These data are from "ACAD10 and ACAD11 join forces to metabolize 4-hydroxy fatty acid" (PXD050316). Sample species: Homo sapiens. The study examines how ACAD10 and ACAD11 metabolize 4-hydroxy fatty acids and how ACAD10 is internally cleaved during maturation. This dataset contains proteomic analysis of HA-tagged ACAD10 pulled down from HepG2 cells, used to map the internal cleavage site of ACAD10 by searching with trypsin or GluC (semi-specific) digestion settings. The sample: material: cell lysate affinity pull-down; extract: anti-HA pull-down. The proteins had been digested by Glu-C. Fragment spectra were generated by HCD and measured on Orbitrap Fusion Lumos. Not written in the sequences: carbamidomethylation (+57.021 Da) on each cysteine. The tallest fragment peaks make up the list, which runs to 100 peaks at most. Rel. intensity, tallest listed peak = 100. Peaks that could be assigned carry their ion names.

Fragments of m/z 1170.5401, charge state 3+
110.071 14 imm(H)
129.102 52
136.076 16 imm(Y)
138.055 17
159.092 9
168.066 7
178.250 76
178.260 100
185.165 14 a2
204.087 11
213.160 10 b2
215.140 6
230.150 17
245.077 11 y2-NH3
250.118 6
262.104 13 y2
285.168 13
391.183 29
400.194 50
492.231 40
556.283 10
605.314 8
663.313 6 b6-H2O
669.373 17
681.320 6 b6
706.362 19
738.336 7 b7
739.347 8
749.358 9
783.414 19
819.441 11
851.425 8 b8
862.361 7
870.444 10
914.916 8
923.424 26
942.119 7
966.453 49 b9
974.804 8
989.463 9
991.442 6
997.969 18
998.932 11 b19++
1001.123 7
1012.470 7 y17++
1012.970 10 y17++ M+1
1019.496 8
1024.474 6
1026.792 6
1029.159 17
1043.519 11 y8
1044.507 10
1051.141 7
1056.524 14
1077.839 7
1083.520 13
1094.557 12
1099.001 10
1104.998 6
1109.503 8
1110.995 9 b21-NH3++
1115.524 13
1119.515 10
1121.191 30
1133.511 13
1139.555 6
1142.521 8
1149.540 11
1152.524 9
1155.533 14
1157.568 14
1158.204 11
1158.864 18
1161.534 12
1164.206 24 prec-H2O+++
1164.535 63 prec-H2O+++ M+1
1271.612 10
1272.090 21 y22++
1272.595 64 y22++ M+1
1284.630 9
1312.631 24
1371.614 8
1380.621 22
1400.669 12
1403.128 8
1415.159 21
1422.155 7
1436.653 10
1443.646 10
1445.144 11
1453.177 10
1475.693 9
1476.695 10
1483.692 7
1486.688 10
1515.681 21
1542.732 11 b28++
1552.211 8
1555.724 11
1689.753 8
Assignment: VISDEHGIDPTGTYHGDSDLQLDRISVYYNE at M+1
Assignment confidence: uncertain, 50%
Alternatives: VISDEHGIDPTGTYHGDSDLQ(+0.98)LDRISVYYNE (outside chance, 20%); VISDEHGIDPTGTYHGDSDLQLDRISVYYN(+0.98)E (outside chance, 10%); something unlisted (outside chance, 20%)
Measured neutral mass: 3508.598 Da (M+1 peak)